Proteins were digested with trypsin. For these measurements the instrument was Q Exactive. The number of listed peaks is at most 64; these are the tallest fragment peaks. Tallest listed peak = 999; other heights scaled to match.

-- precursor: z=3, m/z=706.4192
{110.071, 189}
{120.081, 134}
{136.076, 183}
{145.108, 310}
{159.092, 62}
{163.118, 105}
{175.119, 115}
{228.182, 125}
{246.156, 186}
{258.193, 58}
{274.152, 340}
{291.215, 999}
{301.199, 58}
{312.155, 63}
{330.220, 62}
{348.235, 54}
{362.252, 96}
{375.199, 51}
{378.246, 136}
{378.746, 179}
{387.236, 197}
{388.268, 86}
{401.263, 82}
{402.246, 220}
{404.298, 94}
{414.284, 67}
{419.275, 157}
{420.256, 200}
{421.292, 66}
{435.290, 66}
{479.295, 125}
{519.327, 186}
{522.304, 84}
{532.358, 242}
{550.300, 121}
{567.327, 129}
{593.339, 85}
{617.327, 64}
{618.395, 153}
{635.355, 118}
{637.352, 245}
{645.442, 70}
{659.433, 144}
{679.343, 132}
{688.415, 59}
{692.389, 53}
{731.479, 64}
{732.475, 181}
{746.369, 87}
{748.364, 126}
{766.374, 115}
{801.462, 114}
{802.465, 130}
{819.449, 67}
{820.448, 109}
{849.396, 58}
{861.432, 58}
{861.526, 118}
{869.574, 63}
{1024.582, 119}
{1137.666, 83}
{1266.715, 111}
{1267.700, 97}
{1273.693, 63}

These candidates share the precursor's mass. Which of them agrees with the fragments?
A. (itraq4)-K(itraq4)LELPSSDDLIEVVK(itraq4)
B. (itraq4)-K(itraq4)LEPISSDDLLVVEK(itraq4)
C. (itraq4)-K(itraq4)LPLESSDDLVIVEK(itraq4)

B
Count the b and y ions that match: 9 for A, 12 for B and 8 for C.

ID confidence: almost certain
Interpreted peaks: 291.215 y1, 420.256 y2, 519.327 y3, 618.395 y4, 731.479 y5, 659.433 b3, 330.220 b3++, 378.746 b4++, 869.574 b5, 435.290 b5++, 1273.693 b9, 637.352 b9++, 402.246 y2-H2O, 145.108 cleaved tag